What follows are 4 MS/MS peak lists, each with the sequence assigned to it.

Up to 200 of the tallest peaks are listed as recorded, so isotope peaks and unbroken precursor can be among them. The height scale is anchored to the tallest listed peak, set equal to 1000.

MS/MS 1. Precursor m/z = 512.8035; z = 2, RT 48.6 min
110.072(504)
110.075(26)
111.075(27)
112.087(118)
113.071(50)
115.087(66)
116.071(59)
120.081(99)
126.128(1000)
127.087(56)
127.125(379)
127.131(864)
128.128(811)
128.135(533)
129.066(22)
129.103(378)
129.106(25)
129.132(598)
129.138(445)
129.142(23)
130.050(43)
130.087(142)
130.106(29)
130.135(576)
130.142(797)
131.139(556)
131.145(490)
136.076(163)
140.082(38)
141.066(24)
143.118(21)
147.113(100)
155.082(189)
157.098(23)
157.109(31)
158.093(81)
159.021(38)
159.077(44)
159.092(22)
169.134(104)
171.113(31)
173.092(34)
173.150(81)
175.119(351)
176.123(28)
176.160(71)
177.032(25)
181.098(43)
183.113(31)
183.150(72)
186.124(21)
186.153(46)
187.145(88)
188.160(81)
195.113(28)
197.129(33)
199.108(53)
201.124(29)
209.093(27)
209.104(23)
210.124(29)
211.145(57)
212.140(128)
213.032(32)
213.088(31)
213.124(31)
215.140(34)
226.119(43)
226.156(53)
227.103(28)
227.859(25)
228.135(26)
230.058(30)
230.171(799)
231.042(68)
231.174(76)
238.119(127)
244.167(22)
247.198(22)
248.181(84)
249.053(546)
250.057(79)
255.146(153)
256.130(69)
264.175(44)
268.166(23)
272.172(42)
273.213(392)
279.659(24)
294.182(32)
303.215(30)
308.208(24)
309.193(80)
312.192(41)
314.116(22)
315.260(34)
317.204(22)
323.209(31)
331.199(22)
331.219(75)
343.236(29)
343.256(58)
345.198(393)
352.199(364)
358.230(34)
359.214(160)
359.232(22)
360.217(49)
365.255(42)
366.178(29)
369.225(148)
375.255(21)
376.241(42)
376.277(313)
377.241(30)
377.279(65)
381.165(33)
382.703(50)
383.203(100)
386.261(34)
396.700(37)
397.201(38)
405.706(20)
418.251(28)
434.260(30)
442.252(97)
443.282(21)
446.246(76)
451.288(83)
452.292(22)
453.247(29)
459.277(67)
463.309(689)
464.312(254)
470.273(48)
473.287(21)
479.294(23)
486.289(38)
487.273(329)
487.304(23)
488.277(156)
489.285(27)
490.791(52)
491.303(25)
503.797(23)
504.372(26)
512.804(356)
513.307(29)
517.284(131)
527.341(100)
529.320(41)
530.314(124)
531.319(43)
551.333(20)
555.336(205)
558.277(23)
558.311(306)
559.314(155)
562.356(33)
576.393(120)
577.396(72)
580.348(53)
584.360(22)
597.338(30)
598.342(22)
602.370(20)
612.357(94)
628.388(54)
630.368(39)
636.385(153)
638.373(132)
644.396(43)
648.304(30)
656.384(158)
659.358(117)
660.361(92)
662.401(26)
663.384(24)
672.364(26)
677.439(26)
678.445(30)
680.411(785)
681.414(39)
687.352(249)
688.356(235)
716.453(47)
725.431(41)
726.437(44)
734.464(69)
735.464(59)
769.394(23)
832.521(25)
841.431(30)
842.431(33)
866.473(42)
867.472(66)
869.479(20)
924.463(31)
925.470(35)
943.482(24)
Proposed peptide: [TMT6plex]-DPITPPR
Confidence: near certain, 99%
Could also be: nothing close
Annotation: 112.087 imm. R-NH3, 126.128 reporter, 127.125 reporter, 127.131 reporter, 128.128 reporter, 128.135 reporter, 129.132 reporter, 129.138 reporter, 129.142 reporter, 130.135 reporter, 130.142 reporter, 131.139 reporter, 131.145 reporter, 157.109 y1-H2O, 158.093 y1-NH3, 175.119 y1, 176.123 y1+i, 230.171 whole tag, 231.174 whole tag+i, 255.146 y2-NH3, 272.172 y2, 294.182 internal PIT-H2O, 312.192 internal PIT, 317.204 a1, 345.198 b1, 352.199 y3-NH3, 369.225 y3, 442.252 b2, 453.247 y4-NH3, 470.273 y4, 503.797 precursor-H2O^2, 512.804 precursor^2, 513.307 precursor^2+i, 527.341 a3, 555.336 b3, 628.388 a4, 638.373 b4-H2O, 656.384 b4, 662.401 y6-H2O, 663.384 y6-NH3, 680.411 y6, 681.414 y6+i

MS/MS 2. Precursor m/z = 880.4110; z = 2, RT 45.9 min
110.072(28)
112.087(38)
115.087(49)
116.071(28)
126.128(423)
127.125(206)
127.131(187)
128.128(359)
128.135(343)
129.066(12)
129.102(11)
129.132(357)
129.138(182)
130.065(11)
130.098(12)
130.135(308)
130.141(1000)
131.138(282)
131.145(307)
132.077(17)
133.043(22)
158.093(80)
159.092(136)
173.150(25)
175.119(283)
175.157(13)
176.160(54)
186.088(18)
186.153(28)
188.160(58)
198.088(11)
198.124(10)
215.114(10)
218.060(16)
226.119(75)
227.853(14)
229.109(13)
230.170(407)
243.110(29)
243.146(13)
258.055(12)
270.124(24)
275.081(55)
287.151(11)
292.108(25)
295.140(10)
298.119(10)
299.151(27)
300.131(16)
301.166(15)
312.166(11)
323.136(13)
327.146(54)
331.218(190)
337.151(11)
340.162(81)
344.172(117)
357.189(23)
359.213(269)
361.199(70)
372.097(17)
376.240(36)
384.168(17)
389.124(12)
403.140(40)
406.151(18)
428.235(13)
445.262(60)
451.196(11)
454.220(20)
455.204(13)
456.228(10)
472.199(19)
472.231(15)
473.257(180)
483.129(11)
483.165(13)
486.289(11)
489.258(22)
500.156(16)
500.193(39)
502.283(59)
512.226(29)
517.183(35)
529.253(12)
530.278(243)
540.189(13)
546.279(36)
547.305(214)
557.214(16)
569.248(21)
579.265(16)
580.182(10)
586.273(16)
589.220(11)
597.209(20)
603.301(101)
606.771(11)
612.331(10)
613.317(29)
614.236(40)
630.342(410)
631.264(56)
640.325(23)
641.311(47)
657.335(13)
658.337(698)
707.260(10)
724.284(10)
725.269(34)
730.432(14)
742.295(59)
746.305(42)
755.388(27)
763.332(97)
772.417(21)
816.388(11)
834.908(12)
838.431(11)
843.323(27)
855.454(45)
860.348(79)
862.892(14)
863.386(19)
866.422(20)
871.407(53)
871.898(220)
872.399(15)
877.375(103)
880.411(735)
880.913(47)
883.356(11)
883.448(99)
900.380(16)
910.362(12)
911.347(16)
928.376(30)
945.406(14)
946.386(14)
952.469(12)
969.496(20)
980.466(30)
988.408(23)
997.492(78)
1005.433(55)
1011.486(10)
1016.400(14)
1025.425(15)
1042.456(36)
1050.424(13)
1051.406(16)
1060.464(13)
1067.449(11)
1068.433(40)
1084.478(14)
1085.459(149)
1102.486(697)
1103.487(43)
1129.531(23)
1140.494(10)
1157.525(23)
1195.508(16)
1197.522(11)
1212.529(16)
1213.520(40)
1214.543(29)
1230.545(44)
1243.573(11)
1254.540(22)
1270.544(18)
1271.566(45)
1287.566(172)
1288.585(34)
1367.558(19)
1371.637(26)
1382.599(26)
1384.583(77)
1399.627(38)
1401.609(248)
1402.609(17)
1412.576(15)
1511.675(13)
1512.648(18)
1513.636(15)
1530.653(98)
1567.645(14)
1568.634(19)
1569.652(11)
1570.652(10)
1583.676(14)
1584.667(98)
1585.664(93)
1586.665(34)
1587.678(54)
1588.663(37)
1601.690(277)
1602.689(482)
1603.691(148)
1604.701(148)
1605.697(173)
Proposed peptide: [TMT6plex]-ENGQPQNC[Carbamidomethyl]GGQWR
Confidence: near certain, 99%
Could also be: nothing close
Annotation: 112.087 imm. R-NH3, 126.128 reporter, 127.125 reporter, 127.131 reporter, 128.128 reporter, 128.135 reporter, 129.132 reporter, 129.138 reporter, 130.135 reporter, 130.141 reporter, 131.138 reporter, 131.145 reporter, 133.043 imm. C(cam), 158.093 y1-NH3, 159.092 imm. W, 175.119 y1, 186.088 internal GQ, 198.124 internal QP-CO, 215.114 internal QN-CO, 218.060 internal C[Carbamidomethyl]G, 226.119 internal QP, 230.170 whole tag, 243.110 internal QN, 275.081 internal NC[Carbamidomethyl], 300.131 internal NGQ, 331.218 a1, 340.162 internal PQN, 344.172 y2-NH3, 359.213 b1, 361.199 y2, 389.124 internal NC[Carbamidomethyl]GG, 403.140 internal QNC[Carbamidomethyl], 445.262 a2, 456.228 b2-NH3, 472.231 y3-NH3, 473.257 b2, 489.258 y3, 500.193 internal PQNC[Carbamidomethyl], 502.283 a3, 529.253 y4-NH3, 530.278 b3, 546.279 y4, 557.214 internal PQNC[Carbamidomethyl]G, 586.273 y5-NH3, 603.301 y5, 614.236 internal PQNC[Carbamidomethyl]GG, 630.342 a4, 640.325 b4-H2O, 641.311 b4-NH3, 658.337 b4, 746.305 y6-NH3, 755.388 b5, 763.332 y6, 855.454 a6, 860.348 y7-NH3, 866.422 b6-NH3, 871.407 precursor-H2O^2, 871.898 precursor-NH3^2, 872.399 precursor-NH3^2+i, 877.375 y7, 880.411 precursor^2, 880.913 precursor^2+i, 883.448 b6, 969.496 a7, 980.466 b7-NH3, 988.408 y8-NH3, 997.492 b7, 1005.433 y8, 1085.459 y9-NH3, 1102.486 y9, 1103.487 y9+i, 1129.531 a8, 1140.494 b8-NH3, 1157.525 b8, 1197.522 b9-NH3, 1213.520 y10-NH3, 1214.543 b9, 1230.545 y10, 1243.573 a10, 1254.540 b10-NH3, 1270.544 y11-NH3, 1271.566 b10, 1287.566 y11, 1371.637 a11, 1382.599 b11-NH3, 1384.583 y12-NH3, 1399.627 b11, 1401.609 y12, 1402.609 y12+i

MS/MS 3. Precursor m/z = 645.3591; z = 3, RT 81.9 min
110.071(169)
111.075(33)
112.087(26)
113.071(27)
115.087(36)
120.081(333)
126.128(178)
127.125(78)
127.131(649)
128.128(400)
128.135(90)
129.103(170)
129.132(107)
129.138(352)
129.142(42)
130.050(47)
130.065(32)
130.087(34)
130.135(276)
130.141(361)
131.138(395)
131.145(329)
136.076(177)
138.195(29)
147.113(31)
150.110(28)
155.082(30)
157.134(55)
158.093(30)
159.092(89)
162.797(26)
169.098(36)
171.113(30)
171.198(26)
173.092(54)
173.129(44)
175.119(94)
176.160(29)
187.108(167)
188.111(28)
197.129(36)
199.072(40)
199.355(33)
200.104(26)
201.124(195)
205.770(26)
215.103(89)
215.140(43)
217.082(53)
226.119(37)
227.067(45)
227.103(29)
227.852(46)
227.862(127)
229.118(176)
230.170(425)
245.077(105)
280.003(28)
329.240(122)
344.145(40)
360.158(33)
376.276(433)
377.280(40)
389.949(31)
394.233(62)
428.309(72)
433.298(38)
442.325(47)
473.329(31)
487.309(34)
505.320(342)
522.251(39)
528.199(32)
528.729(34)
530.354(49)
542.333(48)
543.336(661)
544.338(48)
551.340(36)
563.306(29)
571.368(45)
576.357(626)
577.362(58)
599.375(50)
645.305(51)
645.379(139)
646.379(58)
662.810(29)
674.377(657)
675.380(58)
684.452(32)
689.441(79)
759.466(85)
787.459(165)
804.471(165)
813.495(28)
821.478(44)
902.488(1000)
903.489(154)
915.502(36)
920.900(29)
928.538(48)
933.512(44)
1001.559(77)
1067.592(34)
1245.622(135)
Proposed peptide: [TMT6plex]-VVDMIDVEDIAEK[TMT6plex]
Confidence: near certain, 99%
Could also be: nothing close
Annotation: 126.128 reporter, 127.125 reporter, 127.131 reporter, 128.128 reporter, 128.135 reporter, 129.132 reporter, 129.138 reporter, 129.142 reporter, 130.135 reporter, 130.141 reporter, 131.138 reporter, 131.145 reporter, 187.108 internal VD-CO, 188.111 internal VD-CO+i, 201.124 internal ID-CO, 215.103 internal VD, 217.082 internal ED-CO, 227.067 internal ED-H2O, 229.118 internal ID, 230.170 whole tag, 245.077 internal ED, 329.240 b1, 344.145 internal DVE, 360.158 internal DMI, 376.276 y1, 377.280 y1+i, 428.309 b2, 487.309 y2-H2O, 505.320 y2, 543.336 b3, 544.338 b3+i, 576.357 y3, 577.362 y3+i, 646.379 a4, 674.377 b4, 675.380 b4+i, 689.441 y4, 759.466 a5, 787.459 b5, 804.471 y5, 902.488 b6, 903.489 b6+i, 915.502 y6-H2O, 933.512 y6, 1001.559 b7, 1245.622 b9

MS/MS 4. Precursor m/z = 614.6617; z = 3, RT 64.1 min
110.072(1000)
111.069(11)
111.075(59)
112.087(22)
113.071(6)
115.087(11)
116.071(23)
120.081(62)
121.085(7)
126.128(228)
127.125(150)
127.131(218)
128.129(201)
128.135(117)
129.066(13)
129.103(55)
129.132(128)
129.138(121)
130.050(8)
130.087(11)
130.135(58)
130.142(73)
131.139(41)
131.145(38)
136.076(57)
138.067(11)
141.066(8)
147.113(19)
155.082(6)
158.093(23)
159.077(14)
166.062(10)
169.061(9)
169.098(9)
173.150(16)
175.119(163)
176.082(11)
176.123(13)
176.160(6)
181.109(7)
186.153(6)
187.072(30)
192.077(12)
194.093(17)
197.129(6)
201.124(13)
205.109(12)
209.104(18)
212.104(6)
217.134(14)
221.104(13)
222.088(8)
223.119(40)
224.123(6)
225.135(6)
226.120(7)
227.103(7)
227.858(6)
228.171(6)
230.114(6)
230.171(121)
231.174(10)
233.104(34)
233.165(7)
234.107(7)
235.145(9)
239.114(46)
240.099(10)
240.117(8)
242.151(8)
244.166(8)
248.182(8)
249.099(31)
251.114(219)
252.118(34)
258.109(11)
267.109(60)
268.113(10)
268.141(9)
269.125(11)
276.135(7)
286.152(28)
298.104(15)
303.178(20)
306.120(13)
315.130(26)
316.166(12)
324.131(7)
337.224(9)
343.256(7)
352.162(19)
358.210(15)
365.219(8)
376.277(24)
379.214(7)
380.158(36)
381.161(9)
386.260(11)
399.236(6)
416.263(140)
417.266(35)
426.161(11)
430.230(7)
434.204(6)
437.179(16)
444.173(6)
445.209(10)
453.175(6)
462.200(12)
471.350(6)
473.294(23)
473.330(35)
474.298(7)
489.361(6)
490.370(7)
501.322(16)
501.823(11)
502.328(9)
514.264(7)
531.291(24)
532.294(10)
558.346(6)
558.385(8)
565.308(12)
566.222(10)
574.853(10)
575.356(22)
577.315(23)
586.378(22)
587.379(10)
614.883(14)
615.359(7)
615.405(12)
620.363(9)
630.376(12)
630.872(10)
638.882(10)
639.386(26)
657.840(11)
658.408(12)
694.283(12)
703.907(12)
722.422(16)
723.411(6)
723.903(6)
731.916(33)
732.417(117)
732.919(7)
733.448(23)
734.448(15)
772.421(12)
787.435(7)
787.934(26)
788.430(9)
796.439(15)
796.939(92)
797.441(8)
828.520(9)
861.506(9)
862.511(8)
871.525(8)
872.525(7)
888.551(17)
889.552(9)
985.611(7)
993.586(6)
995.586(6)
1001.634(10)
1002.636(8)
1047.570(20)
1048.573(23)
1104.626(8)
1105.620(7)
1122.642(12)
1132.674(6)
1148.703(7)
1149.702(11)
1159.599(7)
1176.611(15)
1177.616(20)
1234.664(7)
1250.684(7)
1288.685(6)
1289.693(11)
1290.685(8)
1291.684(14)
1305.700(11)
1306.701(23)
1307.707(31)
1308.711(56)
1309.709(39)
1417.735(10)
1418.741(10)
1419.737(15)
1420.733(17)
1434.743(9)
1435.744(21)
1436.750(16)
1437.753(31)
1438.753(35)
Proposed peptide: [Acetyl]-AHEGEQFIK[TMT6plex]DIQR
Confidence: near certain, 99%
Could also be: nothing close
Annotation: 110.072 imm. H, 111.075 imm. H+i, 112.087 imm. R-NH3, 120.081 imm. F, 121.085 imm. F+i, 126.128 reporter, 127.125 reporter, 127.131 reporter, 128.129 reporter, 128.135 reporter, 129.132 reporter, 129.138 reporter, 130.135 reporter, 130.142 reporter, 131.139 reporter, 131.145 reporter, 158.093 y1-NH3, 159.077 internal EG-CO, 169.061 internal EG-H2O, 175.119 y1, 176.123 y1+i, 187.072 internal EG, 223.119 a2, 224.123 a2+i, 230.114 internal EQ-CO, 230.171 whole tag, 231.174 whole tag+i, 233.104 b2-H2O, 234.107 b2-H2O+i, 239.114 internal HE-CO, 240.099 internal EQ-H2O, 240.117 internal HE-CO+i, 242.151 internal IQ, 249.099 internal HE-H2O, 251.114 b2, 252.118 b2+i, 258.109 internal EQ, 267.109 internal HE, 268.113 internal HE+i, 276.135 internal QF, 286.152 y2-NH3, 303.178 y2, 306.120 internal HEG-H2O, 315.130 internal GEQ, 324.131 internal HEG, 352.162 a3, 380.158 b3, 381.161 b3+i, 399.236 y3-NH3, 416.263 y3, 417.266 y3+i, 437.179 b4, 444.173 internal EGEQ, 453.175 internal HEGE, 462.200 internal GEQF, 471.350 internal IK[TMT6plex], 473.294 internal K[TMT6plex]D, 474.298 internal K[TMT6plex]D+i, 501.322 y6^2, 501.823 y6^2+i, 502.328 y6^2+2i, 514.264 y4-NH3, 531.291 y4, 532.294 y4+i, 566.222 b5, 574.853 y7^2, 586.378 internal IK[TMT6plex]D, 587.379 internal IK[TMT6plex]D+i, 630.376 y8-NH3^2, 630.872 y8-NH3^2+i, 638.882 y8^2, 694.283 b6, 731.916 y10^2, 733.448 internal FIK[TMT6plex]D, 734.448 internal FIK[TMT6plex]D+i, 787.435 y11-H2O^2, 796.439 y11^2, 871.525 y5-NH3, 872.525 y5-NH3+i, 888.551 y5, 889.552 y5+i, 1001.634 y6, 1002.636 y6+i, 1148.703 y7

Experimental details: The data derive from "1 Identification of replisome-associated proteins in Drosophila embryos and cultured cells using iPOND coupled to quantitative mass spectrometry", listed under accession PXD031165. Organism: Drosophila melanogaster. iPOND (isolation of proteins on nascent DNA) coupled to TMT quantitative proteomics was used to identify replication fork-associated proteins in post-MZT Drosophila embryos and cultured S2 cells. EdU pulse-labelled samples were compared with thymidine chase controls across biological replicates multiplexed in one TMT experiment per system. Recorded for this sample: extract: iPOND streptavidin pull-down of EdU-labelled nascent chromatin; multiplexed conditions: EdU pulse and thymidine chase replicates. Protease: trypsin. Fragmentation = HCD.